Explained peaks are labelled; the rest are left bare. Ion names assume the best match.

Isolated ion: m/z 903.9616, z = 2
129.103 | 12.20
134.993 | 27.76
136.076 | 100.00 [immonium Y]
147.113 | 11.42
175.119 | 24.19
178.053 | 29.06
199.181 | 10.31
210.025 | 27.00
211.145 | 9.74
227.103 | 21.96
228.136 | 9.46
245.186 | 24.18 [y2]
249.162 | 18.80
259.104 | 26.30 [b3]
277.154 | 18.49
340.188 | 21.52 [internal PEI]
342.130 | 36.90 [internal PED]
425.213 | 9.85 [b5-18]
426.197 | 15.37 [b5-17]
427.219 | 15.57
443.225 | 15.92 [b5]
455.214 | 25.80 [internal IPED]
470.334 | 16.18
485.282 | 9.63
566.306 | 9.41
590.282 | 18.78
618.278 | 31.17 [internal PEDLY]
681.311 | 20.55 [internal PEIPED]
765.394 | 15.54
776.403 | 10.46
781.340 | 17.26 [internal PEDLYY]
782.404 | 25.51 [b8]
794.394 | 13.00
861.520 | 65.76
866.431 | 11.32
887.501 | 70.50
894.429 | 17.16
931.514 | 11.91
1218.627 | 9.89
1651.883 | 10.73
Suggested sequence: SNGLAPEIPEDLYYLI
Est. probability: 80%
Next best: none

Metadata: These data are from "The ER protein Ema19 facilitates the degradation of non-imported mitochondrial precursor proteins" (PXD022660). Species in the dataset: Chlamydomonas reinhardtii and Saccharomyces cerevisiae. The sample: material: cell lysate; medium: full medium with 2% glucose; extract: GFP-Trap co-immunoprecipitation, on-bead tryptic digest. The digestion used trypsin. Spectra were acquired on Q Exactive HF. Fragments with a clear isotope pattern were recalculated as singly charged ions.